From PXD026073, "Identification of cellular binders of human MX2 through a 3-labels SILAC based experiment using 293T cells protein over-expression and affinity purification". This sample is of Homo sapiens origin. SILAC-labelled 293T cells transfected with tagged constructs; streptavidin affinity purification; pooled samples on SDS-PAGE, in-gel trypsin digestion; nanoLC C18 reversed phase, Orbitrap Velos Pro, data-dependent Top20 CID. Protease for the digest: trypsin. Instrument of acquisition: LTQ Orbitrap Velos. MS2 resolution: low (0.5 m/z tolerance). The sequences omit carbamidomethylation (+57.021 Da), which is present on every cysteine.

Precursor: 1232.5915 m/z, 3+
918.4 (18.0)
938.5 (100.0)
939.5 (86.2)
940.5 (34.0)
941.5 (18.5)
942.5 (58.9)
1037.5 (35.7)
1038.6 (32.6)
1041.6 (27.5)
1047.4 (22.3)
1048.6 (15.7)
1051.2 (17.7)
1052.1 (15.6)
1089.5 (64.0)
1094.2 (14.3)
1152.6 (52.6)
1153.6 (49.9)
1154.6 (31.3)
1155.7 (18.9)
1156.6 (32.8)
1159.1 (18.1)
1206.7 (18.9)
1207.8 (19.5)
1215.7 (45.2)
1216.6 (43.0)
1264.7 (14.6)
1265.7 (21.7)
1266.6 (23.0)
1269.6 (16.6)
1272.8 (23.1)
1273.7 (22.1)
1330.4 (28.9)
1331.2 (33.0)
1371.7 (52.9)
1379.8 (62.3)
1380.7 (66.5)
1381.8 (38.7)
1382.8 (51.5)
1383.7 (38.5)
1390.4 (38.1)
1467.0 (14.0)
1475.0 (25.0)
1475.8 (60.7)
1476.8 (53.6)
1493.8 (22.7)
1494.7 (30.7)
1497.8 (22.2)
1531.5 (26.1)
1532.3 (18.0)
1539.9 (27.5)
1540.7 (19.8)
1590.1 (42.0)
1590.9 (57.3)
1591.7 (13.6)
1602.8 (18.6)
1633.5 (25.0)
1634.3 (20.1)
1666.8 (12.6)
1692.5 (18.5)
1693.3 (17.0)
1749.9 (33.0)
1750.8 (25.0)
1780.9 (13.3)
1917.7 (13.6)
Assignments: [(938.5, "y(8)"), (1037.5, "y(9)"), (1152.6, "y(10)"), (1265.7, "y(11)"), (1493.8, "y(13)"), (1051.2, "y(19)^2+"), (1475.0, "y(25)^2+"), (1094.2, "b(9)"), (1159.1, "b(20)^2+"), (1272.8, "b(22)^2+"), (1330.4, "b(23)^2+"), (1379.8, "y(12) or b(24)^2+")]
Possible identities:
* AQDGFTQWCEQMLHALNTANNLDVPTFVSFLK (confidence 90%)
Modified residues: only the fixed ones; Molecular formula: C165H247N43O50S2; Theoretical neutral mass: 3694.7548 Da; Backbone bonds with an ion: 9 of 31; Organism: Homo sapiens; Observed mass: 3694.753 Da